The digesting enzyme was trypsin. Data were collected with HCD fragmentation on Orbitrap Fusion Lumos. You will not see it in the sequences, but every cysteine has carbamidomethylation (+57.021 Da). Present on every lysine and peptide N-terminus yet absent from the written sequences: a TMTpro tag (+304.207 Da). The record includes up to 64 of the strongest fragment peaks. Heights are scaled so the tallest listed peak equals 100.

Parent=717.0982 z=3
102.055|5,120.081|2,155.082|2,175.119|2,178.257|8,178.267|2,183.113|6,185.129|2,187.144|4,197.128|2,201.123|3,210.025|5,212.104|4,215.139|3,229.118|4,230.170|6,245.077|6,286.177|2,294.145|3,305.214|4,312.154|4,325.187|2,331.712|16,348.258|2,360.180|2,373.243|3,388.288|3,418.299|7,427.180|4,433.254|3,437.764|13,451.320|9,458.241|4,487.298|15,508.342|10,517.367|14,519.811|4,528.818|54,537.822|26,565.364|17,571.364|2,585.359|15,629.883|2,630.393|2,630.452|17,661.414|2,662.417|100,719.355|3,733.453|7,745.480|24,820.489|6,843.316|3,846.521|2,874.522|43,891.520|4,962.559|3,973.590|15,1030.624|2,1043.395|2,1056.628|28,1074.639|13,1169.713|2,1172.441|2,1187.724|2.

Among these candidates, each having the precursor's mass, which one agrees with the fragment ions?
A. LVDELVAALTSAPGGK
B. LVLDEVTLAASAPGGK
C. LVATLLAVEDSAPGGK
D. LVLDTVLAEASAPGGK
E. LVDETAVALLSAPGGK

The answer is B. The b and y ion matches total 11 for A, 17 for B, 9 for C, 13 for D and 9 for E.

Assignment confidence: 99%
Fragment ions: 662.417 y(4), 874.522 b(5), 1056.628 b(7)-H2O, 745.480 b(4), 630.452 b(3), 565.364 y(3), 331.712 y(4)++, 973.590 b(6), 517.367 b(2), 1074.639 b(7), 508.342 y(2), 451.320 y(1), 418.299 b(1), 733.453 y(5), 183.113 internal-VT-H2O, 245.077 internal-DE, 820.489 y(6), 102.055 imm. E, 305.214 whole tag, 212.104 internal-PGG, 891.520 y(7), 229.118 internal-LD, 187.144 internal-TL-CO, 201.123 internal-VT, 215.139 internal-TL, 962.559 y(8), 1169.713 b(8)-H2O, 846.521 a(5), 185.129 internal-LA, 197.128 internal-TL-H2O, 1187.724 b(8), 155.082 internal-PG, 286.177 internal-TLA